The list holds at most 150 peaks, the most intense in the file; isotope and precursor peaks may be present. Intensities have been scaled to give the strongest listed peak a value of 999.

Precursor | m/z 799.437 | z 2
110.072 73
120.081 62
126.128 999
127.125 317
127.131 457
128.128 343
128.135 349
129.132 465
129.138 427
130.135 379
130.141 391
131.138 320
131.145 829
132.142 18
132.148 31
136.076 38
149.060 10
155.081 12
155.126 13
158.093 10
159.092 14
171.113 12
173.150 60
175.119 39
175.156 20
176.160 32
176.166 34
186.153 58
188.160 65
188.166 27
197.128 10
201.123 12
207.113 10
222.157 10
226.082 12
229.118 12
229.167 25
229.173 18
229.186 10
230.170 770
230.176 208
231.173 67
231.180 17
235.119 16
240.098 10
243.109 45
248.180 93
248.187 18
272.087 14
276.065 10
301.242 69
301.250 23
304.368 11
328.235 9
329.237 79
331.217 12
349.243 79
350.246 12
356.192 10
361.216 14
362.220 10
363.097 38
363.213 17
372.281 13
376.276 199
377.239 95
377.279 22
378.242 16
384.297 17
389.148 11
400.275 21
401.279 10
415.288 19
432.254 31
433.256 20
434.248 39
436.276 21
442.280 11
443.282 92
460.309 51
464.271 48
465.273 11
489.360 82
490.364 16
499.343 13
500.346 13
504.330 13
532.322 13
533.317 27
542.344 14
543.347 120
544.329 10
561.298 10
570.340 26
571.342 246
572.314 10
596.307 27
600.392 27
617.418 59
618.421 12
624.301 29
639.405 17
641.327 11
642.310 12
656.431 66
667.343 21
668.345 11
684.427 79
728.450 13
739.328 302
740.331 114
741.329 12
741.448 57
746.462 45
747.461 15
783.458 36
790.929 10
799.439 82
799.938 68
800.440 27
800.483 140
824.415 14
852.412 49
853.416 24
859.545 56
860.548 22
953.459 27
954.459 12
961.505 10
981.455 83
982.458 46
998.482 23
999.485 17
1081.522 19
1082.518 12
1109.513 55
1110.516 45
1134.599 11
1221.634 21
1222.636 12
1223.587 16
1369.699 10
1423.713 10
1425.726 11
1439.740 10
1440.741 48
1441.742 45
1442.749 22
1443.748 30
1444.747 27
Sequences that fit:
#1 [+229.1629]-FSC[+57.0215]DIEQLK[+229.1629] (99%)
Formula: C65[13C]8H118N14[15N]2O21S
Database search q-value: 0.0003
From protein: SPATS2-like protein (SPATS2L, Q9NUQ6)
Position in protein: 337-345
Residues the ladder does not order: none
Interpreted peaks: 120.081 imm. F, 126.128 tag reporter, 127.125 tag reporter, 127.131 tag reporter, 128.128 tag reporter, 128.135 tag reporter, 129.132 tag reporter, 129.138 tag reporter, 130.135 tag reporter, 130.141 tag reporter, 131.138 tag reporter, 131.145 tag reporter, 132.142 tag reporter iso1, 132.148 tag reporter iso1, 230.170 cleaved tag, 231.173 cleaved tag iso1, 349.243 a1, 350.246 a1 iso1, 363.097 internal SC[+57.0215]D, 376.276 y1, 377.239 b1, 377.279 y1 iso1, 378.242 b1 iso1, 389.148 internal C[+57.0215]DI, 436.276 a2, 464.271 b2, 465.273 b2 iso1, 489.360 y2, 490.364 y2 iso1, 596.307 a3, 600.392 y3-NH3, 617.418 y3, 618.421 y3 iso1, 624.301 b3, 728.450 y4-H2O, 739.328 b4, 740.331 b4 iso1, 741.329 b4 iso2, 746.462 y4, 747.461 y4 iso1, 790.929 precursor-NH3^2+, 799.439 precursor^2+, 799.938 precursor^2+ iso1, 800.440 precursor^2+ iso2, 824.415 a5, 852.412 b5, 853.416 b5 iso1, 859.545 y5, 860.548 y5 iso1, 953.459 a6, 954.459 a6 iso1, 981.455 b6, 982.458 b6 iso1, 1081.522 a7, 1082.518 a7 iso1, 1109.513 b7, 1110.516 b7 iso1, 1134.599 y7, 1221.634 y8, 1222.636 y8 iso1

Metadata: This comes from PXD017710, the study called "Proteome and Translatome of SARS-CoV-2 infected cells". Source organism: Homo sapiens. Proteins were subjected to digestion with trypsin. Note that the data were acquired on Q Exactive HF with HCD fragmentation.